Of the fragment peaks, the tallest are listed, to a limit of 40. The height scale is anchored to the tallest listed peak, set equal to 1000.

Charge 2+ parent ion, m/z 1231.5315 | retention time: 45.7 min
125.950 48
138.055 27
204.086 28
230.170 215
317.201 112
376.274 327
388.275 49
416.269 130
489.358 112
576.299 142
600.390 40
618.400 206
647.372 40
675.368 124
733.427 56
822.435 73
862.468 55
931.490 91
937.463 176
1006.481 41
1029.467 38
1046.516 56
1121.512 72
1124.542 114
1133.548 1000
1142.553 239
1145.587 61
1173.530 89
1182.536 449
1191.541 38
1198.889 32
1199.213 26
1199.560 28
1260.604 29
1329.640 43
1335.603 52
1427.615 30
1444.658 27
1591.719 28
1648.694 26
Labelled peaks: y1 +K[TMT6plex] at 376.274 | y2 +I at 489.358 | y3 +E at 618.400 | y4 +D at 733.427 | y5 +E at 862.468 | y6 +S[Phospho] at 1029.467 | b1 +[TMT6plex]-S at 317.201 | b2 +V at 416.269 | b3 +C[Carbamidomethyl] at 576.299 | b4 +V at 675.368 | b5 +F at 822.435 | b6 +D at 937.463 | y3-H2O at 600.390 | y6-H3PO4 at 931.490 | y7-H3PO4 at 1046.516 | y8-H3PO4 at 1145.587 | y9-H3PO4 at 1260.604 | y10-H3PO4 at 1427.615 | b7-H3PO4 at 1006.481 | b8-H3PO4 at 1121.512 | b10-H3PO4 at 1335.603 | a2 at 388.275 | a4 at 647.372 | precursor-H3PO4(2+) at 1182.536 | cleaved tag at 230.170
Potential peptides:
  [TMT6plex]-SVC[Carbamidomethyl]VFDS[Phospho]DVDS[Phospho]EDEIK[TMT6plex] (confidence 0.99)
Chemical formula: C92[13C]8H160N20[15N]2O43P2S
Calculated mass: 2461.0415 Da
Precursor mass error: +2.8 ppm
Share of listed intensity explained: 61%
Backbone bonds with an ion: 12 of 15
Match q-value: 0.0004

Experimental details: Species of origin: Danio rerio. Proteins were cut into peptides with trypsin. Spectra from Q Exactive Plus, fragmentation method HCD.